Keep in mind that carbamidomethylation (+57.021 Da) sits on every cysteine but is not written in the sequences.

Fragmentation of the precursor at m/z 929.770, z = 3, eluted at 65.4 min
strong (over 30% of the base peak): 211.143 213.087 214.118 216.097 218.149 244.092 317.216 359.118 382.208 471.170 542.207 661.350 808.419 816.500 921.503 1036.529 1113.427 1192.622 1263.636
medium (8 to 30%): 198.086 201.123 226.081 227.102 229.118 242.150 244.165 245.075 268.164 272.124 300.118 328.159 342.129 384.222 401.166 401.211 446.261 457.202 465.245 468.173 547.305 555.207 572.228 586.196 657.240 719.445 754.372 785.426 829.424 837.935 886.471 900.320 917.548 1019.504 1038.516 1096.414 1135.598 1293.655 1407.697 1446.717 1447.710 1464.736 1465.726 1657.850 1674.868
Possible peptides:
1. NVNEDPDEEAPLGNTGVDLFNTEVAK (0.99)
Share of listed intensity explained: 75%
Species: Phaeodactylum tricornutum
Measured neutral mass: 2786.288 Da
Fragment matches: 198.086 (internal NT-H2O), 201.123 (y2-NH3), 211.143 (internal PL), 213.087 (internal DP), 214.118 (b2), 216.097 (internal NT), 218.149 (y2), 226.081 (internal NE-H2O), 229.118 (internal DL), 244.092 (internal NE), 245.075 (internal ED), 268.164 (internal PLG), 272.124 (internal GVD), 317.216 (y3), 328.159 (b3), 342.129 (internal EDP), 359.118 (internal NED), 382.208 (internal PLGN), 446.261 (y4), 457.202 (b4), 471.170 (internal PDEE), 542.207 (internal PDEEA), 547.305 (y5), 555.207 (b5-NH3), 572.228 (b5), 661.350 (y6), 808.419 (y7), 829.424 (y16-NH3(2+)), 837.935 (y16(2+)), 921.503 (y8), 1019.504 (y9-NH3), 1036.529 (y9), 1096.414 (b10-NH3), 1113.427 (b10), 1135.598 (y10), 1192.622 (y11), 1293.655 (y12), 1407.697 (y13), 1446.717 (y14-H2O), 1447.710 (y14-NH3), 1464.736 (y14), 1657.850 (y16-NH3), 1674.868 (y16)

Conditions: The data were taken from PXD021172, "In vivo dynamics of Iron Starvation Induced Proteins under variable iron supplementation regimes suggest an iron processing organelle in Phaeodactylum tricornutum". The sample material stems from Phaeodactylum tricornutum. Conditions of this sample: material: cells. Digestion was done with trypsin. Instrument | Q Exactive Plus.